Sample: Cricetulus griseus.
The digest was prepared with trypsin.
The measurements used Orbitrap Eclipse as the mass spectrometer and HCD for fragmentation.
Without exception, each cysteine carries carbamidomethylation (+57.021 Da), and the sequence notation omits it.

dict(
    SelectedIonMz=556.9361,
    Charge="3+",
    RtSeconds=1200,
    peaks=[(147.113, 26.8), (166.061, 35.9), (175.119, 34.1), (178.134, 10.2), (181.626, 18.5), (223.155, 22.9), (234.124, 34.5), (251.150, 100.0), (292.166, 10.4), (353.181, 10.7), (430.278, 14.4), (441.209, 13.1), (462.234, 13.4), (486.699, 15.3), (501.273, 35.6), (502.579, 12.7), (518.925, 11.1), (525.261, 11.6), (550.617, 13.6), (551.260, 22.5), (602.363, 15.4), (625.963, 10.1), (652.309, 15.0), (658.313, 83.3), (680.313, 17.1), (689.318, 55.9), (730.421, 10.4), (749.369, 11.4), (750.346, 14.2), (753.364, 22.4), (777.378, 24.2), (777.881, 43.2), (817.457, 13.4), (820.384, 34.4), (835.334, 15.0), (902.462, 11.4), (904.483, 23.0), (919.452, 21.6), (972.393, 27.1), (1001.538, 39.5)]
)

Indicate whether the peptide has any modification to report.
No, none to report.

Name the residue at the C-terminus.
Lysine, K.

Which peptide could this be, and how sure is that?
1. YKENSQVDDKWEK [very strong]

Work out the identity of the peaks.
147.113 (y1); 462.234 (y3); 353.181 (y5 2+); 820.384 (y6); 919.452 (y7); 689.318 (y11 2+); 753.364 (y12 2+); 502.579 (y12 3+); 292.166 (b2); 750.346 (b6); 680.313 (y11-H2O 2+); 551.260 (precursor-NH3 3+)